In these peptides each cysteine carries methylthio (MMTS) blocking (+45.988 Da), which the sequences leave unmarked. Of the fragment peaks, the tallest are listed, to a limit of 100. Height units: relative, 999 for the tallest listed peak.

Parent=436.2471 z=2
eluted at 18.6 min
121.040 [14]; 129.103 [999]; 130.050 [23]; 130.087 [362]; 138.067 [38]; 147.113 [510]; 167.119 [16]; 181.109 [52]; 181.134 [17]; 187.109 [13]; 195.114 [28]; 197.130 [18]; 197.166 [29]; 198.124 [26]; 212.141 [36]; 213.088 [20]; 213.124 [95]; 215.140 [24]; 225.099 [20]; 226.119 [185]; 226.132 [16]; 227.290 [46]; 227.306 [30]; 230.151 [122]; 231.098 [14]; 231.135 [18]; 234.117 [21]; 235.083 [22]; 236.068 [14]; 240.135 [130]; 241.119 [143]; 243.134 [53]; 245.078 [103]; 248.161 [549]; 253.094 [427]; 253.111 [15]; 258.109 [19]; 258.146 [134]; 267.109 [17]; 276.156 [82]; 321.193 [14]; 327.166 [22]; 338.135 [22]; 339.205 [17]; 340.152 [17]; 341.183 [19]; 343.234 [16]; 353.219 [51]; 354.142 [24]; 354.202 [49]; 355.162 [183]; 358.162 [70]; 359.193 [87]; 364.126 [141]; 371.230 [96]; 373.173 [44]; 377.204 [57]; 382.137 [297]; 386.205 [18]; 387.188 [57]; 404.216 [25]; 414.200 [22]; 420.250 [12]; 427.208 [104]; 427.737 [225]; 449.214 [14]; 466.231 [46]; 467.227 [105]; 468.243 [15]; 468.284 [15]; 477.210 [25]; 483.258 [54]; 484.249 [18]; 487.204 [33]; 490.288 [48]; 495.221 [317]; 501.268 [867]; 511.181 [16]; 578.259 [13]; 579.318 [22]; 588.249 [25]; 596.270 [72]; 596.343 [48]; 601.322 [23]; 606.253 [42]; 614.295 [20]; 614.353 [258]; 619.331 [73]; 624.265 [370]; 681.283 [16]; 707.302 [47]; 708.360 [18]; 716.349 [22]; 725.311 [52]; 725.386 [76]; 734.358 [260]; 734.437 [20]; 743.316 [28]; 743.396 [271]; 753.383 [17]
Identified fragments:
y1 147.11
y2 276.16
y3 404.22
y4 501.27
y5 614.35
y6 743.40
b2 258.15
b3 371.23
b4 468.28
b5 596.34
b6 725.39
y1-H2O 129.10
y1-NH3 130.09
y3-H2O 386.21
y3-NH3 387.19
y4-H2O 483.26
b2-H2O 240.14
b2-NH3 241.12
b3-H2O 353.22
b3-NH3 354.20
b4-NH3^2 226.13
b5-NH3 579.32
b6-NH3 708.36
a2 230.15
a3 343.23
precursor-NH3^2 427.74
int IPQ 339.21
int PQE 355.16
int EIPQ 468.24
Match: KEIPQEK
Probability correct: 0.99
Not ruled out: none
Elemental formula: C38H66N10O13; Precursor mass error: -1.6 ppm; Observed mass: 870.480 Da; Order not fixed by the main ion series: none

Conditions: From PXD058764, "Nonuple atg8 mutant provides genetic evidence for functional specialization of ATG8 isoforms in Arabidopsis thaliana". Organism of origin: Arabidopsis thaliana. Conditions of this sample: strain: Col-0; material: seedlings, 7-day-old; extract: streptavidin pull-down of biotinylated proteins, on-bead trypsin digest. The protease used was trypsin. The peptide ions were fragmented by HCD; the mass spectrometer was Orbitrap Exploris 480.